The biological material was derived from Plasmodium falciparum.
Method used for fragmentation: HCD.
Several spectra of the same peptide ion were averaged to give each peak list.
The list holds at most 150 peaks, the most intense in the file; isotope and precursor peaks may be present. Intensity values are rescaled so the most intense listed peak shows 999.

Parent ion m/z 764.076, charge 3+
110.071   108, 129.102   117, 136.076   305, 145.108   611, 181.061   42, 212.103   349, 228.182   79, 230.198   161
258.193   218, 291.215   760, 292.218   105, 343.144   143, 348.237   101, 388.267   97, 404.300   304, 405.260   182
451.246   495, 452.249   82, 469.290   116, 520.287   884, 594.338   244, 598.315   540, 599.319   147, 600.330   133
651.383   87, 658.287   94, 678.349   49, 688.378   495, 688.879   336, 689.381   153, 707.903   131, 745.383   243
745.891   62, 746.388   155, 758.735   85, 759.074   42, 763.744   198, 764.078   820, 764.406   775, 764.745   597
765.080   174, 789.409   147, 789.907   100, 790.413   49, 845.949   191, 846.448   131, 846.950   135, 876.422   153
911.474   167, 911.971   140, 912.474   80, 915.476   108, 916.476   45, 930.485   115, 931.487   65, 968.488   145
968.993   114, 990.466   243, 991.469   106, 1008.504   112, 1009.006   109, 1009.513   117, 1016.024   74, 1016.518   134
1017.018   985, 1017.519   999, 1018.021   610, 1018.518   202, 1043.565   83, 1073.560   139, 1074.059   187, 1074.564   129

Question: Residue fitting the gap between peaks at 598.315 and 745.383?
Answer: For a gap of 147.068, the match is phenylalanine (F), with residue mass 147.068.

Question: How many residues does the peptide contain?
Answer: It contains 15 residues.

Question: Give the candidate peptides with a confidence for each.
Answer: [+144.1021]-LPNMLSDK[+144.1021]INMFFC[+57.0215]K[+144.1021], probability 99%

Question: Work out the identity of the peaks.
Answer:
145.108 cleaved tag
212.103 internal-PN
230.198 a1
258.193 b1
291.215 y1
292.218 y1+i
343.144 internal-PNM
451.246 y2
452.249 y2+i
469.290 b3
594.338 b8^2
598.315 y3
599.319 y3+i
600.330 b4
658.287 internal-PNMLSD
678.349 y14^3
688.378 y8^2
688.879 y8^2+i
689.381 y8^2+2i
707.903 b10^2
745.383 y4
746.388 y4+i
764.078 precursor^3
764.406 precursor^3+i
764.745 precursor^3+2i
765.080 precursor^3+3i
789.409 y10^2
789.907 y10^2+i
790.413 y10^2+2i
845.949 y11^2
846.448 y11^2+i
846.950 y11^2+2i
876.422 y5
911.474 y12^2
911.971 y12^2+i
912.474 y12^2+2i
915.476 b7
916.476 b7+i
968.488 y13^2
968.993 y13^2+i
990.466 y6
991.469 y6+i
1008.504 y14-NH3^2
1009.006 y14-NH3^2+i
1009.513 y14-NH3^2+2i
1017.018 y14^2
1017.519 y14^2+i
1018.021 y14^2+2i
1018.518 y14^2+3i